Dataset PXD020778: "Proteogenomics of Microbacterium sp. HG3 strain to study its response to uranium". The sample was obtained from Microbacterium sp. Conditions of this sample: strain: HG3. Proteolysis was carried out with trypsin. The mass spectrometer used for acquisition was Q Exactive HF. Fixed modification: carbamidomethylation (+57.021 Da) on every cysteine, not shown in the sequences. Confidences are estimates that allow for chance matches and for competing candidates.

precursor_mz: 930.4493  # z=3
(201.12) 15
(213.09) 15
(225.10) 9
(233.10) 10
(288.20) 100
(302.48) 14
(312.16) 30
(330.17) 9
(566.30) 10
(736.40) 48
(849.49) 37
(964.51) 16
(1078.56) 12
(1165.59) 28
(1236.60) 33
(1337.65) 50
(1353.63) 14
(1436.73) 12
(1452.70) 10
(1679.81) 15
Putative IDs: {"VSLDDAWSHVGWVTASNDLGLYDLR": "very likely"}
Mods: none; Chemical formula: C125H185N33O40; Monoisotopic mass: 2788.3457 Da; Error: -7.0 ppm; Intensity explained: 84%; Residues whose order the peaks leave open: V1-V10, G11-W12, G20-L21, Y22-D23, L24-R25
Peak annotations:
  288.20 y2
  566.30 y4
  736.40 y6
  849.49 y7
  964.51 y8
  1078.56 y9
  1165.59 y10
  1236.60 y11
  1337.65 y12
  1436.73 y13
  1679.81 y15
  1353.63 b12
  1452.70 b13
  201.12 int SL
  225.10 int SH